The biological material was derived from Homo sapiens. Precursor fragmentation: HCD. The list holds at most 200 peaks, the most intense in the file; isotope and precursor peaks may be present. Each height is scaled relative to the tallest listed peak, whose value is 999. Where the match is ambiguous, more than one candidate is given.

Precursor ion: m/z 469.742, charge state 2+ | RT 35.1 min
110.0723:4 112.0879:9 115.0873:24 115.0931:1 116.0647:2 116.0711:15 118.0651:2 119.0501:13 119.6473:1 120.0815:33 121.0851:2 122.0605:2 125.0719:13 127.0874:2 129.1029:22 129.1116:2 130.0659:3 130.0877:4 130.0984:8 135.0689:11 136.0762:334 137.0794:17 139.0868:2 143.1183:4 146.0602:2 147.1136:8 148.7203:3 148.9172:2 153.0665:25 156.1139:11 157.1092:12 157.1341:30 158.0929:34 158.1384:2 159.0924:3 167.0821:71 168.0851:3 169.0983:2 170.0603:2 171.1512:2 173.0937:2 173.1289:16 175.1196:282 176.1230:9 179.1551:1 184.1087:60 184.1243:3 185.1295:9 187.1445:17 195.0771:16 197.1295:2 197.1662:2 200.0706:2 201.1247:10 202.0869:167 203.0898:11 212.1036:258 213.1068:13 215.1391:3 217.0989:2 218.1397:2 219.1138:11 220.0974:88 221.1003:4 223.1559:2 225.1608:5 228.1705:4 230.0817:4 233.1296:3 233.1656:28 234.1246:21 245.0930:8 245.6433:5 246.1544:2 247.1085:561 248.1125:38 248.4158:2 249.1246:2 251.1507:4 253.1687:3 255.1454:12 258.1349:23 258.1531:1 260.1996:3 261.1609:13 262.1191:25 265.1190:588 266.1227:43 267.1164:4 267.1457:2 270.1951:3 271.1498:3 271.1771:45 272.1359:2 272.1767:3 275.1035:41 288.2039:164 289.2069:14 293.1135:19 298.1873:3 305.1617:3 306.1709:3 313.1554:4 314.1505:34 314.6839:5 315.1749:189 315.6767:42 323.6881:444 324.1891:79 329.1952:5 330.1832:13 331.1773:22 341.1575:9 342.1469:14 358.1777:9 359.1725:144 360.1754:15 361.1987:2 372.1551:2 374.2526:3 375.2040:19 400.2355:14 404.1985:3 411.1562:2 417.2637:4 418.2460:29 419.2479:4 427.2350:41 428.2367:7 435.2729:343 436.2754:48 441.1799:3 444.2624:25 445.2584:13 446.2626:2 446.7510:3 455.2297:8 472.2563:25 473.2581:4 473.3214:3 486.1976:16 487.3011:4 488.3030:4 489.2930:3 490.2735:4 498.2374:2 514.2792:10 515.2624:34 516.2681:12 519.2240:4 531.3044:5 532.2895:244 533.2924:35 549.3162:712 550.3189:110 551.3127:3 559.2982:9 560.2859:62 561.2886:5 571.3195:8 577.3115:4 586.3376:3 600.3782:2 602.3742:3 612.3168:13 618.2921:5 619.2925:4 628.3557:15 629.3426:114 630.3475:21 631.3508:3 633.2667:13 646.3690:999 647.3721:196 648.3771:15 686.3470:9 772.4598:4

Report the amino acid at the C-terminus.
Arginine, R.

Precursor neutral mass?
937.469 Da, where the mass equals 2 times (m/z − 1.00728).

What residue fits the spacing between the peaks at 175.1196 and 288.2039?
The interval measures 113.0843 and matches leucine or isoleucine (L/I), residue mass 113.0841.

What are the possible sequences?
EYPNFIR
Match probability: 0.99
Competing matches: none

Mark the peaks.
646.3690 [y5], 549.3162 [y4], 265.1190 [a2], 323.6881 [y5(2+)], 435.2729 [y3], 136.0762 [immonium Y], 175.1196 [y1], 212.1036 [int. PN], 532.2895 [y4-NH3], 647.3721 [y5 iso1], 315.1749 [y5-NH3(2+)], 288.2039 [y2], 359.1725 [int. PNF], 629.3426 [y5-NH3], 550.3189 [y4 iso1], 324.1891 [y5(2+) iso1], 184.1087 [int. PN-CO], 436.2754 [y3 iso1], 271.1771 [y2-NH3], 266.1227 [a2 iso1], 315.6767 [y5-NH3(2+) iso1], 275.1035 [b2-H2O], 533.2924 [y4-NH3 iso1], 158.0929 [y1-NH3], 120.0815 [immonium F], 418.2460 [y3-NH3], 233.1656 [int. FI-CO], 262.1191 [int. NF], 472.2563 [int. PNFI], 630.3475 [y5-NH3 iso1], 234.1246 [int. NF-CO], 293.1135 [b2], 375.2040 [int. NFI], 137.0794 [immonium Y iso1], 486.1976 [b4-H2O], 360.1754 [int. PNF iso1], 648.3771 [y5 iso2], 289.2069 [y2 iso1], 213.1068 [int. PN iso1], 261.1609 [int. FI], 633.2667 [b5-H2O], 157.1092 [y1-H2O], 176.1230 [y1 iso1], 112.0879 [immonium R-NH3], 531.3044 [y4-H2O], 419.2479 [y3-NH3 iso1], 417.2637 [y3-H2O], 473.2581 [int. PNFI iso1], 270.1951 [y2-H2O], 631.3508 [y5-NH3 iso2], 372.1551 [b3-H2O], 121.0851 [immonium F iso1]

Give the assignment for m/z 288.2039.
Ion y2 is the peak at m/z 288.2039: the last 2 residues (IR), charge 1+.

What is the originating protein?
Tyrosine aminotransferase (TAT, P17735), residues 411 to 417.

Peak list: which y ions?
y1, y2, y3, y4 and y5.

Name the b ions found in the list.
b2.